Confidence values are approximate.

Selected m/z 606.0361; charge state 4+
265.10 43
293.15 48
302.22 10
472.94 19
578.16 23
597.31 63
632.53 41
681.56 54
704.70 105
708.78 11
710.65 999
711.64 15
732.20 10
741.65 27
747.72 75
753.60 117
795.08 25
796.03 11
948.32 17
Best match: YESFYNSDKLDDILDQGRDK
Probability correct: 0.90
PTMs: none
Theoretical neutral mass: 2420.1132 Da
Backbone bonds with an ion: 4 of 19
Taxon: Staphylococcus aureus
Measured neutral mass: 2420.115 Da
Order not fixed by the main ion series: S3-F4, N6-K20
Peak annotations:
710.65: y18+++
753.60: y19+++
704.70: y18-H2O+++ or y18-NH3+++
293.15: b2
265.10: a2
632.53: y16+++
578.16: y15+++

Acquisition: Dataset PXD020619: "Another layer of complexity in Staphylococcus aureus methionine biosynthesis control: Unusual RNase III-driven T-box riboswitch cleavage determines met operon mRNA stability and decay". The sample derives from Staphylococcus aureus subsp. aureus str. Newman. Sample details: strain: Newman; material: cells; medium: chemically defined medium without methionine; treatment: methionine addition after methionine deprivation; dose: 10 mM methionine. Proteins were proteolysed with trypsin. Fragment masses are of low resolution, good to about 0.5 m/z.